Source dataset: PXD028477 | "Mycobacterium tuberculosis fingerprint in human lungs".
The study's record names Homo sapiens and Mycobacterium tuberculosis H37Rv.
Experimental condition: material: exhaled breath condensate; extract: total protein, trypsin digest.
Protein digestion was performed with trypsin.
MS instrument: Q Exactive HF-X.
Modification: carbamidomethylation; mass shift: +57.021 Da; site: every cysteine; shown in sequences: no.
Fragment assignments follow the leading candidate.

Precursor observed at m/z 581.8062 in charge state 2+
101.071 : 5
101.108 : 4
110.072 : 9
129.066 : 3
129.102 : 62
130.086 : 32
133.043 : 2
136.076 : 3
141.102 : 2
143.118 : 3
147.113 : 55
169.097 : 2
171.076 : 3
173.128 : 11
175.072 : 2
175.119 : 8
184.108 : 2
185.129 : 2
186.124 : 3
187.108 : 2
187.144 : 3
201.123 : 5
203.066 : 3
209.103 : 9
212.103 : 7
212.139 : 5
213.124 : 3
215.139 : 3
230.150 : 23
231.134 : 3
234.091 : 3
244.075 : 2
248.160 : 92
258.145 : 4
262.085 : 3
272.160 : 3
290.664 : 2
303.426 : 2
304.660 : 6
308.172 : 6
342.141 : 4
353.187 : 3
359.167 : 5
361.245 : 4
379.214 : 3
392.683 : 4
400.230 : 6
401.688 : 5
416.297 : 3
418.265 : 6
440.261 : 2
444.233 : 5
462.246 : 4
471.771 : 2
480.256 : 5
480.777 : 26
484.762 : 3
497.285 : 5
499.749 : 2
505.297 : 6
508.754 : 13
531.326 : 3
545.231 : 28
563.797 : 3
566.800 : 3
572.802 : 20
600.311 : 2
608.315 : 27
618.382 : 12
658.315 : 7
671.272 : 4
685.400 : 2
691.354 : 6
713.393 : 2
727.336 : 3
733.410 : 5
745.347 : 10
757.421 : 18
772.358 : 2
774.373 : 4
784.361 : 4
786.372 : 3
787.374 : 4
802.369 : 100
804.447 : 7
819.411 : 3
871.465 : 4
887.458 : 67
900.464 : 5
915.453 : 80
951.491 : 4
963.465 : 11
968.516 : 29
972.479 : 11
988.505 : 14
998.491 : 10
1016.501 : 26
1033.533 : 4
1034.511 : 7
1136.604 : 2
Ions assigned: {"147.11": "y1", "248.16": "y2", "361.25": "y3", "418.27": "y4", "505.30": "y5", "618.38": "y6", "733.41": "y7", "804.45": "y8", "480.78": "y9++", "203.07": "b2", "359.17": "b3", "545.23": "b5", "658.32": "b6", "745.35": "b7", "802.37": "b8", "401.69": "b8++", "915.45": "b9", "1016.50": "b10", "508.75": "b10++", "129.10": "y1-H2O", "130.09": "y1-NH3", "230.15": "y2-H2O", "231.13": "y2-NH3", "471.77": "y9-H2O++", "342.14": "b3-NH3", "727.34": "b7-H2O", "784.36": "b8-H2O", "392.68": "b8-H2O++", "998.49": "b10-H2O", "499.75": "b10-H2O++", "175.07": "a2", "774.37": "a8", "887.46": "a9", "988.51": "a10", "572.80": "precursor-H2O++", "173.13": "internal-LS-CO", "187.14": "internal-IT-CO", "201.12": "internal-LS", "215.14": "internal-IT", "258.15": "internal-LSG", "272.16": "internal-GIT", "101.11": "imm(K)"}
Peptide call: SDRADLSGITK (almost certain, 99%)
Modified residues: none
Chemical formula: C47H83N15O19
Mass error: -1.0 ppm
Intensity explained: 72%
Bonds covered: 9 of 10
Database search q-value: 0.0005
From protein: Alpha-1-antiproteinase (SERPINA1, P34955)
Location: 335-345
Taxon: Bos taurus
Order taken from the database: S1-D2